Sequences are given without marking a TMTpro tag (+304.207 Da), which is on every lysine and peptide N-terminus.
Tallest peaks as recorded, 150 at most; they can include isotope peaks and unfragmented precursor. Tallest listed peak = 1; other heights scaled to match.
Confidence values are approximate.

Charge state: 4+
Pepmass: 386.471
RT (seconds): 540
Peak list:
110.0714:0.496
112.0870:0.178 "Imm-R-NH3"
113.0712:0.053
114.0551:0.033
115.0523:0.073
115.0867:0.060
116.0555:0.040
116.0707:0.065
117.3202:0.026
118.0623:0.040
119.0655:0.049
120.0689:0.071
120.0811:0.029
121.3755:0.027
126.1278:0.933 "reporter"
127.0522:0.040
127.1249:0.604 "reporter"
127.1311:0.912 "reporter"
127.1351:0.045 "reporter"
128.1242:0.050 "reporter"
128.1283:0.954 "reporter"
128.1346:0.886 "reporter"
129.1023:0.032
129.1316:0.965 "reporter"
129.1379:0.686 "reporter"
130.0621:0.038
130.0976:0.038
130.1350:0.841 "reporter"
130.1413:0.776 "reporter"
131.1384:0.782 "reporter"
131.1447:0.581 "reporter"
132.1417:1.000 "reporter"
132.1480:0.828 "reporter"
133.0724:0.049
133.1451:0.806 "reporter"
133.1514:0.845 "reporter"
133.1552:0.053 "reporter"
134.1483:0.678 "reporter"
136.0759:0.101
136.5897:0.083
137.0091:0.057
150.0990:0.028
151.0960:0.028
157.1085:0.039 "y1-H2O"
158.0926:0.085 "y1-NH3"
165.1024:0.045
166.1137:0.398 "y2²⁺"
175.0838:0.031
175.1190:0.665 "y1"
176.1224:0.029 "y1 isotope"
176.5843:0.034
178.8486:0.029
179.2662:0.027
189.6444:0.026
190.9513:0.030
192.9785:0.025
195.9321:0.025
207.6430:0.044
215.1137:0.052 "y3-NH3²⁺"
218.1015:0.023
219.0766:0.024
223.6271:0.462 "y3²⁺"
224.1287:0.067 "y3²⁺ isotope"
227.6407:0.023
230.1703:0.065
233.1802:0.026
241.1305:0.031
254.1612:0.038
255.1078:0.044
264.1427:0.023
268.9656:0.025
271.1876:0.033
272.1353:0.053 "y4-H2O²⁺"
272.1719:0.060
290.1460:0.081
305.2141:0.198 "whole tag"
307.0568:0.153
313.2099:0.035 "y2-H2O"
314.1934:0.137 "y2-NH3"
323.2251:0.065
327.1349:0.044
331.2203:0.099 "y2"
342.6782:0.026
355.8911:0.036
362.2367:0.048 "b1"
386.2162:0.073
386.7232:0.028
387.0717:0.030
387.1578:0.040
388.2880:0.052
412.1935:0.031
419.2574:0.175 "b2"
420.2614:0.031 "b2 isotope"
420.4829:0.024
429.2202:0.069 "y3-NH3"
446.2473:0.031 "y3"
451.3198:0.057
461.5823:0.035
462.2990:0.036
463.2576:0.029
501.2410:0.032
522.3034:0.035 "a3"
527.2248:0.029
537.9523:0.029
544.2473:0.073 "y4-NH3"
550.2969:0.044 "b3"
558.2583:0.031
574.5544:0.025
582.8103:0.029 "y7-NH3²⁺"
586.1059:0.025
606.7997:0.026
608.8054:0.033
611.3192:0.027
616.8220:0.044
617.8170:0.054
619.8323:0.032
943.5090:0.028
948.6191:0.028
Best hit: GGMKDDRR - 99%
PTMs: only the fixed ones; Elemental formula: C51[13C]14H113N17[15N]4O19S; Calculated monoisotopic mass: 1541.8593 Da; Explained intensity: 82%; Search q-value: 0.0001; Protein match: Probable ATP-dependent RNA helicase DDX5 (DDX5, P17844); Order not fixed by the main ion series: K4-D5

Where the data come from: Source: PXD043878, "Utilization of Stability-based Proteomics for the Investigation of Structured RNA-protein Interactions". The sample was taken from Homo sapiens. Digestion protease: trypsin. Recorded with HCD fragmentation (instrument: Orbitrap Exploris 480).